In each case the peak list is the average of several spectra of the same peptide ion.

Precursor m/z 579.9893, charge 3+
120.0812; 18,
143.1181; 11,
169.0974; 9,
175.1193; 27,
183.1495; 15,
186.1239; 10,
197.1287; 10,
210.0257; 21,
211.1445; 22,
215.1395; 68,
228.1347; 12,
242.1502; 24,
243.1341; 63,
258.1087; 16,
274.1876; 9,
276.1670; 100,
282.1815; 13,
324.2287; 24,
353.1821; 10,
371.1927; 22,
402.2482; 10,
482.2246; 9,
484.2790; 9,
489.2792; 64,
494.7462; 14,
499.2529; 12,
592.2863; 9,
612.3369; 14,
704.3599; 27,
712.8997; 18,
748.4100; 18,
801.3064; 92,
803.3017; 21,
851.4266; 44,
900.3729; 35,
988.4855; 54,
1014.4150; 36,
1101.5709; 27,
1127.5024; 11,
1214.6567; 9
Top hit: IEAPLLLHFAELDTR - confident, 99%
Modified residues: none; Elemental formula: C80H128N20O23; Calculated monoisotopic mass: 1736.9461 Da; Matched intensity: 53%
Identified fragments: [(276.17, "y2"), (215.14, "a2"), (243.13, "b2"), (988.49, "y8"), (851.43, "y7"), (1101.57, "y9"), (704.36, "y6"), (175.12, "y1"), (324.23, "PLL internal"), (211.14, "PL internal"), (120.08, "imm F"), (712.90, "y12++"), (183.15, "PL-CO internal"), (494.75, "y8++"), (282.18, "APL internal"), (1214.66, "y10"), (169.10, "AP internal")]

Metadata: Organism: Escherichia coli. Fragmentation was done with HCD.